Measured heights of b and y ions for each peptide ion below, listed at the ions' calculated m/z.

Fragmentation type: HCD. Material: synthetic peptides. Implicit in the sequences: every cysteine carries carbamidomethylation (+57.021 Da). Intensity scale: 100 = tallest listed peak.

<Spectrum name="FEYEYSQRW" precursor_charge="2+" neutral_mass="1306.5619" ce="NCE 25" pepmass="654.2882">
<masses>205.097 277.118 361.198 370.180 440.182 489.257 516.233 552.243 569.224 576.289 580.754 732.288 739.352 819.320 868.395 1031.458 1103.479 1160.501</masses>
<heights>4 70 5 1 14 7 14 4 11 32 1 2 55 1 42 100 6 10</heights>
<label>"y1" "b2" "y2" "y5 2+" "b3" "y3" "y7 2+" "b8 2+" "b4" "y4" "y8 2+" "b5" "y5" "b6" "y6" "y7" "b8" "y8"</label>
</Spectrum>

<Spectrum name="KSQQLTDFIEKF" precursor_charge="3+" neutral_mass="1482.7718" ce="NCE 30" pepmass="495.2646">
<masses>166.086 216.134 236.629 268.658 293.171 294.181 342.192 343.695 344.193 399.705 401.209 423.224 450.229 472.251 474.743 536.308 585.336 659.854 683.376 686.383 798.403 801.410 899.451 948.479 1012.535 1061.563 1190.605</masses>
<heights>34 6 13 11 10 65 19 45 26 2 5 74 4 100 2 72 58 3 47 13 61 58 27 22 2 2 1</heights>
<label>"y1" "b2" "b4 2+" "y4 2+" "b5 2+" "y2" "y5 2+" "b6 2+" "b3" "y6 2+" "b7 2+" "y3" "y7 2+" "b4" "b8 2+" "y4" "b5" "b11 2+" "y5" "b6" "y6" "b7" "y7" "b8" "y8" "b9" "b10"</label>
</Spectrum>

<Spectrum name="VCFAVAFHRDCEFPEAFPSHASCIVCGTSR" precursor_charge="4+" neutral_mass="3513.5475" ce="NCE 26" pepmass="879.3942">
<masses>175.119 260.106 407.175 478.212 577.280 580.251 602.290 624.285 625.954 679.319 716.327 746.827 789.861 795.386 802.358 820.361 825.380 826.037 907.397 908.391 938.427 952.434 956.420 968.927 980.099 1011.962 1013.122 1036.801 1039.466 1042.461 1085.823 1110.503 1134.504 1139.167 1431.647</masses>
<heights>19 92 34 40 14 18 10 19 15 31 54 16 22 15 20 53 14 36 27 25 66 16 34 15 66 15 45 49 43 25 100 37 18 17 15</heights>
<label>"y1" "b2" "b3" "b4" "b5" "y5" "b10 2+" "y11 2+" "y17 3+" "y6" "y13 2+" "b12 2+" "y14 2+" "b7" "b20 3+" "b13 2+" "y15 2+" "b21 3+" "y23 3+" "b23 3+" "y17 2+" "y8" "y24 3+" "b16 2+" "y25 3+" "y18 2+" "y26 3+" "y27 3+" "y9" "b17 2+" "y28 3+" "y10" "b19 2+" "y29 3+" "y13"</label>
</Spectrum>

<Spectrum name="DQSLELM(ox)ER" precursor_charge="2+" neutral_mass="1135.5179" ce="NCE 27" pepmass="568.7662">
<masses>175.119 244.093 304.162 331.125 403.707 444.209 447.223 451.197 511.253 564.281 573.251 686.336 693.324 806.408 893.440</masses>
<heights>6 73 7 23 2 3 3 17 1 39 4 1 63 37 100</heights>
<label>"y1" "b2" "y2" "b3" "y6 2+" "b4" "y7 2+" "y3" "y8 2+" "y4" "b5" "b6" "y5" "y6" "y7"</label>
</Spectrum>

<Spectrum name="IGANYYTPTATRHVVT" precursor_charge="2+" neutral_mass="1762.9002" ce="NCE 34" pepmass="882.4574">
<masses>110.071 171.113 219.134 242.150 356.193 455.261 519.256 611.362 682.320 712.410 723.860 773.394 783.447 884.495 981.548 1082.595 1245.659 1309.654 1408.722 1446.712 1522.765 1650.823</masses>
<heights>3 18 1 9 13 3 9 4 2 5 4 2 5 7 100 45 44 2 11 1 3 1</heights>
<label>"immonium H" "b2" "y2" "b3" "b4" "y4" "b5" "y5" "b6" "y6" "b13 2+" "b14 2+" "y7" "y8" "y9" "y10" "y11" "b12" "y12" "b13" "y13" "y15"</label>
</Spectrum>

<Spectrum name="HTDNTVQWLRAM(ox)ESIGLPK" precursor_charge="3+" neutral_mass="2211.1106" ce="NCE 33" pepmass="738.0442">
<masses>147.113 239.114 244.166 354.141 357.250 414.271 569.231 626.315 668.300 796.358 799.873 843.389 899.931 928.441 984.983 987.509 1038.033</masses>
<heights>17 19 100 4 2 4 4 2 4 5 4 8 1 16 4 6 6</heights>
<label>"y1" "b2" "y2" "b3" "y3" "y4" "b5" "b10 2+" "b6" "b7" "b13 2+" "b14 2+" "b15 2+" "b16 2+" "b17 2+" "y17 2+" "y18 2+"</label>
</Spectrum>

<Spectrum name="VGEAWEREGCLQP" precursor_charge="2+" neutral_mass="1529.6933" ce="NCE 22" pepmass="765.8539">
<masses>116.071 157.097 244.129 286.140 357.177 517.244 543.256 574.265 587.751 644.293 672.299 687.809 708.322 716.320 828.400 859.409 957.442 988.452 1014.464 1174.495 1174.531 1245.568 1287.579 1415.637</masses>
<heights>5 1 4 2 3 1 2 1 4 8 2 1 100 1 2 2 2 2 2 4 4 1 10 5</heights>
<label>"y1" "b2" "y2" "b3" "b4" "y4" "b5" "y5" "b10 2+" "b11 2+" "b6" "y11 2+" "b12 2+" "y12 2+" "b7" "y7" "b8" "y8" "b9" "b10" "y9" "y10" "b11" "b12"</label>
</Spectrum>

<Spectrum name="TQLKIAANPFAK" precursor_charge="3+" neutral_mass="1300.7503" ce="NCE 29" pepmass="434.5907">
<masses>147.113 218.150 230.114 231.639 328.211 343.198 363.729 365.218 420.751 462.271 471.293 480.287 536.829 576.314 584.377 600.859 647.351 655.414 718.388 726.451 831.472 840.494</masses>
<heights>21 20 47 35 5 13 3 16 5 100 10 28 35 19 5 6 24 11 38 9 48 4</heights>
<label>"y1" "y2" "b2" "y4 2+" "b6 2+" "b3" "b7 2+" "y3" "b8 2+" "y4" "b4" "y9 2+" "y10 2+" "y5" "b5" "y11 2+" "y6" "b6" "y7" "b7" "y8" "b8"</label>
</Spectrum>

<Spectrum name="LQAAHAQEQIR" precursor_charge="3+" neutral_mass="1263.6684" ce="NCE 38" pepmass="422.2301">
<masses>175.119 242.150 416.262 441.233 512.270 545.304 673.363 744.400 881.459 952.496</masses>
<heights>63 11 13 37 10 20 44 100 21 10</heights>
<label>"y1" "b2" "y3" "y7 2+" "y9 2+" "y4" "y5" "y6" "y7" "y8"</label>
</Spectrum>

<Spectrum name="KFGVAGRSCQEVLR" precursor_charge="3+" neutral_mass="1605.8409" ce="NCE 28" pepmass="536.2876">
<masses>175.119 276.171 288.203 333.192 358.714 387.271 432.261 446.221 503.298 516.314 524.272 546.274 552.783 588.301 610.796 637.835 660.330 666.346 716.872 739.880 804.403 891.435</masses>
<heights>3 5 1 1 1 1 1 1 1 1 1 1 4 16 1 6 2 83 2 100 1 1</heights>
<label>"y1" "b2" "y2" "b3" "b7 2+" "y3" "b4" "y7 2+" "b5" "y4" "y8 2+" "b10 2+" "y9 2+" "y10 2+" "b11 2+" "y11 2+" "b12 2+" "y12 2+" "b13 2+" "y13 2+" "y6" "y7"</label>
</Spectrum>

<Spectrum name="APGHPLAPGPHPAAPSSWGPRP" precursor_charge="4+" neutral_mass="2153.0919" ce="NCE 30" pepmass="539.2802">
<masses>116.071 169.097 185.116 213.627 226.119 272.172 287.161 306.666 322.679 350.182 363.178 369.224 377.202 399.716 400.881 424.560 426.246 442.225 460.230 485.921 504.257 516.772 561.788 565.299 573.314 600.817 612.325 628.316 636.336 643.667 644.352 680.350 684.862 695.026 699.357 707.355 728.378 755.881 771.894 786.389 791.400 798.426 883.442 896.468 954.479 1032.537 1122.569 1271.664</masses>
<heights>3 3 4 4 1 4 4 7 2 3 21 33 1 1 2 3 100 3 2 1 1 7 1 4 4 16 29 4 75 1 10 1 2 4 15 1 14 6 20 7 3 2 2 3 1 5 1 1</heights>
<label>"y1" "b2" "y3 2+" "y4 2+" "b3" "y2" "b6 2+" "y5 2+" "b7 2+" "y6 2+" "b4" "y3" "b12 3+" "b9 2+" "b13 3+" "b14 3+" "y4" "y8 2+" "b5" "b16 3+" "y15 3+" "b11 2+" "y11 2+" "b12 2+" "b6" "b13 2+" "y5" "b20 3+" "b14 2+" "y19 3+" "b7" "b21 3+" "b15 2+" "y21 3+" "y6" "y14 2+" "b16 2+" "y15 2+" "b17 2+" "y7" "y16 2+" "b9" "y8" "y18 2+" "y9" "b11" "y11" "b14"</label>
</Spectrum>

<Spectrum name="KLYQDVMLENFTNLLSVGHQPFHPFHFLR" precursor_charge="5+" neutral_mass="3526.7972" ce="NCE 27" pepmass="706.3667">
<masses>175.119 242.186 288.203 360.203 374.205 408.729 439.726 477.259 496.268 533.308 560.789 569.295 572.330 599.319 606.990 644.685 648.335 663.349 682.699 716.381 719.399 731.878 747.404 760.389 765.404 803.419 809.923 816.452 846.433 853.439 878.444 909.981 953.510 966.523 991.528 1023.545 1074.068 1120.571</masses>
<heights>18 7 4 17 11 23 8 11 9 5 9 21 6 16 16 14 48 24 34 76 11 8 90 47 43 46 22 22 30 51 100 34 24 14 24 15 12 16</heights>
<label>"y1" "b2" "y2" "y5 2+" "b6 2+" "y6 2+" "b7 2+" "y7 2+" "b8 2+" "b4" "b9 2+" "y14 3+" "y4" "y9 2+" "y15 3+" "y16 3+" "b5" "y10 2+" "y17 3+" "y18 3+" "y5" "y11 2+" "b6" "y12 2+" "y19 3+" "y20 3+" "y13 2+" "y6" "y21 3+" "y14 2+" "b7" "y15 2+" "y7" "y16 2+" "b8" "y17 2+" "y18 2+" "b9"</label>
</Spectrum>